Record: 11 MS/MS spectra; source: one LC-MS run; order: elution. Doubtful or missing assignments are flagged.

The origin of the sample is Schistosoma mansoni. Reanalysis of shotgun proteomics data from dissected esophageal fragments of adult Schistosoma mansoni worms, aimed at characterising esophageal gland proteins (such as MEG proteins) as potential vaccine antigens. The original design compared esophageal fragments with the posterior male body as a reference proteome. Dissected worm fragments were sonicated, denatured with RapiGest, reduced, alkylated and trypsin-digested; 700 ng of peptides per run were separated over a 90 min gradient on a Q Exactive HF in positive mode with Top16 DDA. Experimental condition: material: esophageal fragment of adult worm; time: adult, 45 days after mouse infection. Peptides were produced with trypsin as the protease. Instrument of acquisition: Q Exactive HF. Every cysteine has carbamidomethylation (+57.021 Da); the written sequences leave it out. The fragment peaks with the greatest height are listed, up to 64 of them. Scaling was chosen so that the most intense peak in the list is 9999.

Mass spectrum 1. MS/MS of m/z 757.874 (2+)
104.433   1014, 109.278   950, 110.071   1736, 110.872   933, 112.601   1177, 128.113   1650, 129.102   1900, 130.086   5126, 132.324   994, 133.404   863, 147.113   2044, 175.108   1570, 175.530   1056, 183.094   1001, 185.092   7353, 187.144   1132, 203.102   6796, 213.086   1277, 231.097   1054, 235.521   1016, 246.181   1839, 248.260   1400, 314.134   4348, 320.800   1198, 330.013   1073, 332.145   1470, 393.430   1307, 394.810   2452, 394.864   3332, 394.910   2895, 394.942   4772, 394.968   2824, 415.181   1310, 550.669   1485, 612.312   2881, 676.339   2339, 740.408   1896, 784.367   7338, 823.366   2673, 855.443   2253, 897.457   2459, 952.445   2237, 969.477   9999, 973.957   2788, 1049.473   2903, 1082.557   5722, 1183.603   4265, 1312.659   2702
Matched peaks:
129.102	y(1)-H2O
130.086	y(1)-NH3
147.113	y(1)
175.108	a(2)
185.092	b(2)-H2O
203.102	b(2)
314.134	b(3)-H2O
332.145	b(3)
1183.603	y(10)
1312.659	y(11)
Suggested sequence: TTERNKTSSSEFK
Confidence: doubtful

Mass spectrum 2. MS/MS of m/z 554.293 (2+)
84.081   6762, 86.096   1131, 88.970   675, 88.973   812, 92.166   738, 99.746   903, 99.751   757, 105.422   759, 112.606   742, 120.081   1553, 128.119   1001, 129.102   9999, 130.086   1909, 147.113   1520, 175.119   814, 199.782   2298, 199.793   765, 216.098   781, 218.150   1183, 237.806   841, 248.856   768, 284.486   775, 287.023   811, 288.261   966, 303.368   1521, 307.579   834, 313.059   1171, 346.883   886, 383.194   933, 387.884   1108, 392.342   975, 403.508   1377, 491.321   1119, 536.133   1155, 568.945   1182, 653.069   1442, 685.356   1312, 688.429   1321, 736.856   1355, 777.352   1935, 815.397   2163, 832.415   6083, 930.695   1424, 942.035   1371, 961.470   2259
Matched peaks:
84.081	imm K-NH3
86.096	imm L/I
120.081	imm F
129.102	y(1)-H2O
130.086	y(1)-NH3
147.113	y(1)
218.150	y(2)
777.352	b(6)
832.415	y(7)
961.470	b(8)
Suggested sequence: FKDDRDIAK
Confidence: leaning

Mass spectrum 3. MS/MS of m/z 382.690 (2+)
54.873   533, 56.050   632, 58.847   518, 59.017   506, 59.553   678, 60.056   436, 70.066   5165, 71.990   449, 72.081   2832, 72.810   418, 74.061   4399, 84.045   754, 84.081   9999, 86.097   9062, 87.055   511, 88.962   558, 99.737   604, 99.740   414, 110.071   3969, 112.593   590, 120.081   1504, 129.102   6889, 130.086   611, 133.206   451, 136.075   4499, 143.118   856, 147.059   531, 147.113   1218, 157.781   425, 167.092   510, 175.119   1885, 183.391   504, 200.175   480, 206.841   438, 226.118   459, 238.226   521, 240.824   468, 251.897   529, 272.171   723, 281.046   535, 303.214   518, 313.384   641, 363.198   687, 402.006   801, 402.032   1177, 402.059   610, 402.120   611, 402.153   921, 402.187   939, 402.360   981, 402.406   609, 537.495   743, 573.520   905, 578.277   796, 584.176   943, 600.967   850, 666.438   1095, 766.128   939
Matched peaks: none made
Suggested sequence: no peptide assigned

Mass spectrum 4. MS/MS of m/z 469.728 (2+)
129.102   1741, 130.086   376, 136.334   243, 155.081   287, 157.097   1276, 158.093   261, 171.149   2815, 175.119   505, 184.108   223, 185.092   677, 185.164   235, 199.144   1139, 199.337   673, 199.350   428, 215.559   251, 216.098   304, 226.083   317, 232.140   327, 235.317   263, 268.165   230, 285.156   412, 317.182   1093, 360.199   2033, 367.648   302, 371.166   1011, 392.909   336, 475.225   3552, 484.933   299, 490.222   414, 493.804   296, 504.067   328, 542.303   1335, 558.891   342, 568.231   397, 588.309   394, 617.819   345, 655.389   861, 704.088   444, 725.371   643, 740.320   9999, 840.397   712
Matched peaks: none made
Suggested sequence: no peptide assigned
A peptide near this m/z would explain some peaks: SPNTENPPKADHLDANR (4+, m/z 469.73): y(1) 175.119, b(2) 185.092, y(3) 360.199, y(4) 475.225, y(5) 588.309, y(6) 725.371, b(7) 740.320, y(7) 840.397

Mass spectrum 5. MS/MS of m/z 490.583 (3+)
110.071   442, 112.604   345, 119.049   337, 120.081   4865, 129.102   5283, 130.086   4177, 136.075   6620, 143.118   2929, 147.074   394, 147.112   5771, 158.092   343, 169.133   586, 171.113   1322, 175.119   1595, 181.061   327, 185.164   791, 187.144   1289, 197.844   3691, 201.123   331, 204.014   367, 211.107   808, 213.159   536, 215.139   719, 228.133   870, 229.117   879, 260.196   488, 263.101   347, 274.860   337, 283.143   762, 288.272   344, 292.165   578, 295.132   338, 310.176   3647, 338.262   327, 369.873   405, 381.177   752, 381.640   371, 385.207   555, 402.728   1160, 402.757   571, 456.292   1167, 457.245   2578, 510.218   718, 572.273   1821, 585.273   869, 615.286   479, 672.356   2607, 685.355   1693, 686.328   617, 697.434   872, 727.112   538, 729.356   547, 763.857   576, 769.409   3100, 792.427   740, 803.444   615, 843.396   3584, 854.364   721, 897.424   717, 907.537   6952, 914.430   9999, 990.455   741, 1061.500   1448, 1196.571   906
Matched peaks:
120.081	imm F
129.102	y(1)-H2O
130.086	y(1)-NH3
136.075	imm Y
143.118	a(2)
147.112	y(1)
171.113	b(2)
292.165	y(2)-H2O
310.176	y(2)
457.245	y(3)
572.273	y(4)
685.355	y(5)
Suggested sequence: VANRNETIDFYK
Confidence: fairly confident
Monoisotopic mass: 1468.7310 Da
Share of listed intensity explained: 41%
Species: Schistosoma mansoni

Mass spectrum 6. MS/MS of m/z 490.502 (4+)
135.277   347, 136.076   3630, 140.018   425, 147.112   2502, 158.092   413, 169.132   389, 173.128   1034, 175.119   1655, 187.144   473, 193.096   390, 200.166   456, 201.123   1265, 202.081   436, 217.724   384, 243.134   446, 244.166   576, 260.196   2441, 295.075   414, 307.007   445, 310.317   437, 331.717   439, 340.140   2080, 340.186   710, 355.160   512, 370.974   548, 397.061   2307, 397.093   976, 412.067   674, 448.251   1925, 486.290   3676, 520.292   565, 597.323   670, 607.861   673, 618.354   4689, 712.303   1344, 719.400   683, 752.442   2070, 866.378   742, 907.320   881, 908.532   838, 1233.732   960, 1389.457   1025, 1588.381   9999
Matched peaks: none made
Suggested sequence: none found

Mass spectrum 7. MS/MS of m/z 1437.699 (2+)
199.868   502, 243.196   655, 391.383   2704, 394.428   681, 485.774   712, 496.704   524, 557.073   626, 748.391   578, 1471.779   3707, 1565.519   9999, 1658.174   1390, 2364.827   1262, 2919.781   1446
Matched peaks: none made
Suggested sequence: unassigned

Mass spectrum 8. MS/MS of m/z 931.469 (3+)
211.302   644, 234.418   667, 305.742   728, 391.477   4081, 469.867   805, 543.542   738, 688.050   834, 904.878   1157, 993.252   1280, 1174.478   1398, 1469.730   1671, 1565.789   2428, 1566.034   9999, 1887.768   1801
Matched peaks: none made
Suggested sequence: none found

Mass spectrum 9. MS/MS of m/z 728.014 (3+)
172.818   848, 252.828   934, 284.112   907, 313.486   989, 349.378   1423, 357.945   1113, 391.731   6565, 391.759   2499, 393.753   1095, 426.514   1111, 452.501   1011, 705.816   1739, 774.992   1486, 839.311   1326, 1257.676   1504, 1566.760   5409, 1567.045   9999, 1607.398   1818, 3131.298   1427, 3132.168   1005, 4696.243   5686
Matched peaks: none made
Suggested sequence: no reliable match

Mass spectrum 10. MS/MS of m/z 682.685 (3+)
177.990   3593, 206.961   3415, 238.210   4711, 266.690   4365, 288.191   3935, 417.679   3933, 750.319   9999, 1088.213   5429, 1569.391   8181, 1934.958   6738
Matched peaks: none made
Suggested sequence: unknown

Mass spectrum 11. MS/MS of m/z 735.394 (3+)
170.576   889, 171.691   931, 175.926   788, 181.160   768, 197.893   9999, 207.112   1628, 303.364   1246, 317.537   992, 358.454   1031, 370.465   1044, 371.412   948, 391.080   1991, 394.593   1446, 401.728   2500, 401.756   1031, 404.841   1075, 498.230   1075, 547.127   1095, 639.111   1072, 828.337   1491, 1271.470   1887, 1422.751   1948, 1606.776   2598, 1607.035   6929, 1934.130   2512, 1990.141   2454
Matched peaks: none made
Suggested sequence: not identified